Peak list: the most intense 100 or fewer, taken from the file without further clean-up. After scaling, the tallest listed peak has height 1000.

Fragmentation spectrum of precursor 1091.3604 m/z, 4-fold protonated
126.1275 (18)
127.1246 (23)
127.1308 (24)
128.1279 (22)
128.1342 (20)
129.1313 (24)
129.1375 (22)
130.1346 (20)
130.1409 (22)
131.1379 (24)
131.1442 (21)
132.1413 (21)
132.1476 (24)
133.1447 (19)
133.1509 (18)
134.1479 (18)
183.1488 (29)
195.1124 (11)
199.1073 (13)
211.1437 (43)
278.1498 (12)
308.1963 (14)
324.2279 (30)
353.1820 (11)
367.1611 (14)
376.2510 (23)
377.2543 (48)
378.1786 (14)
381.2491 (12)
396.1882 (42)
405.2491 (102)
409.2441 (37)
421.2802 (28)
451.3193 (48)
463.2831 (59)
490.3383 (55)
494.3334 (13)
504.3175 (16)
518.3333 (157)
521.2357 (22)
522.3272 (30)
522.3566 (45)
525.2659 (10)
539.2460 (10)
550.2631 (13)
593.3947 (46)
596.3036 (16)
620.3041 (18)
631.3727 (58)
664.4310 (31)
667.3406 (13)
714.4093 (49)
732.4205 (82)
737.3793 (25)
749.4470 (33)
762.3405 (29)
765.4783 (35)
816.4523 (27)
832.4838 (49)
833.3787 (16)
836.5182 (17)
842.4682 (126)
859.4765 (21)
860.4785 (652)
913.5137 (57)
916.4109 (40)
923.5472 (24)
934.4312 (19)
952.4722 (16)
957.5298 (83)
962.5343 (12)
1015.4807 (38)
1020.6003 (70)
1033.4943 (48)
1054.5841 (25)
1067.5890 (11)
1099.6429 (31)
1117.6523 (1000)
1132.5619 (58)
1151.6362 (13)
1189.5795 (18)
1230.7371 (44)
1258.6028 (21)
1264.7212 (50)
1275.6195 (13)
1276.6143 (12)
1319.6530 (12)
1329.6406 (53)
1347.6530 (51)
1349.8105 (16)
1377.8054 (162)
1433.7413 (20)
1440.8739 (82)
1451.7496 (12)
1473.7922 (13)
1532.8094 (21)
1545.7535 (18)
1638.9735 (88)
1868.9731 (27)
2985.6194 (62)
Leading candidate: (+304.21)-ASPATQPPPLLPPSNPGPDATVVGSAPTPLLPPSATAAAK(+304.21)
Est. probability: 99%
Chemical formula: C185[13C]14H323N45[15N]4O59 | Calculated monoisotopic mass: 4361.4132 Da | Precursor mass error: -0.2 ppm | Explained intensity: 80% | Species: Rattus norvegicus | Observed mass: 4361.412 Da | Stretches of unproven order: P3-A4, P12-A26, P27-T28, P29-L30
Identified fragments: 451.3193 = y1, 522.3566 = y2, 593.3947 = y3, 664.4310 = y4, 765.4783 = y5, 836.5182 = y6, 923.5472 = y7, 1020.6003 = y8, 1117.6523 = y9, 1230.7371 = y10, 1440.8739 = y12, 1638.9735 = y14, 2985.6194 = y29, 376.2510 = b1, 463.2831 = b2, 631.3727 = b4, 732.4205 = b5, 860.4785 = b6, 957.5298 = b7, 1054.5841 = b8, 1151.6362 = b9, 1264.7212 = b10, 1377.8054 = b11, 1099.6429 = y9-18, 714.4093 = b5-18, 842.4682 = b6-18, 832.4838 = a6, 1349.8105 = a11, 183.1488 = PL-28 internal, 195.1124 = PP internal, 199.1073 = PT internal, 211.1437 = PL internal, 308.1963 = PPL internal, 324.2279 = PLL internal, 353.1820 = PPSA internal, 367.1611 = PGPD internal, 396.1882 = PPSN internal, 405.2491 = PPPL internal, 409.2441 = PTPL internal, 421.2802 = PPLL internal, 518.3333 = PPPLL internal, 522.3272 = PTPLL internal, 525.2659 = PPSATA internal, 539.2460 = PGPDAT internal, 550.2631 = PPSNPG internal, 126.1275 = tag reporter, 127.1246 = tag reporter, 127.1308 = tag reporter, 128.1279 = tag reporter, 128.1342 = tag reporter, 129.1313 = tag reporter, 129.1375 = tag reporter, 130.1346 = tag reporter, 130.1409 = tag reporter, 131.1379 = tag reporter, 131.1442 = tag reporter, 132.1413 = tag reporter, 132.1476 = tag reporter, 133.1447 = tag reporter, 133.1509 = tag reporter, 134.1479 = tag reporter

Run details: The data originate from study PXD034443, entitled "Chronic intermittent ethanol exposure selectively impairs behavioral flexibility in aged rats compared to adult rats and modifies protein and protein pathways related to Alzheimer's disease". Sample origin: Rattus norvegicus. Recorded for this sample: material: hippocampus; time: young adult (8 weeks old at start); tmt mix: ethanol gavage and water gavage rats; fraction: 8. Digestion: trypsin. The data come from Q Exactive HF.